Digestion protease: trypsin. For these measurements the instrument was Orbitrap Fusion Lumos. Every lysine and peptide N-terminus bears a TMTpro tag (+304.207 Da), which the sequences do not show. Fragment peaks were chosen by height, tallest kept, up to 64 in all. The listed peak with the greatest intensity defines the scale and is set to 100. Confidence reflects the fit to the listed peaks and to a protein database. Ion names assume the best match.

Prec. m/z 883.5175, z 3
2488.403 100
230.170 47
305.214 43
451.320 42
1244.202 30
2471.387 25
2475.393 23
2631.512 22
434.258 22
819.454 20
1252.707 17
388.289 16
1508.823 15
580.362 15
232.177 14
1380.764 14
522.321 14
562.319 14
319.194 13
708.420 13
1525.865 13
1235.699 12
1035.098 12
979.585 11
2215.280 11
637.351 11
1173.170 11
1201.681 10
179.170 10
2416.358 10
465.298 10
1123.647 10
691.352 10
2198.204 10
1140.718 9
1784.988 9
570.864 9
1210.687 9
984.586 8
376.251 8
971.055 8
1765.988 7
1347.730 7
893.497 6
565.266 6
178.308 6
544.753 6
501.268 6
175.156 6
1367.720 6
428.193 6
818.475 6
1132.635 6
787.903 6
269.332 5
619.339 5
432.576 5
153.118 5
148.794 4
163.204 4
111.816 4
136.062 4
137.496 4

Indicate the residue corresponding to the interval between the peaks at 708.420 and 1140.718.
Gap of 432.298 observed, consistent with residue mass 432.302 for lysine (K) with a TMTpro tag.

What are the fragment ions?
y(1) 451.320
y(2) 580.362
y(3) 708.420
y(4) 1140.718
y(4)^2+ 570.864
y(7) 1525.865
y(8)^2+ 979.585
y(10) 2215.280
b(1) 434.258
b(2) 562.319
b(3) 691.352
b(4) 1123.647
b(5) 1252.707
b(6) 1380.764
b(7) 1508.823
b(8)^2+ 971.055
b(9)^2+ 1035.098
b(10) 2198.204
b(5)-NH3 1235.699
int(QEKE) 819.454
tag ion 305.214

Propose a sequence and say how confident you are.
EQEKEQQKQEK (confident, 99%)

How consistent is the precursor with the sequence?
Theory gives m/z 883.5168; the error is then +0.7 ppm.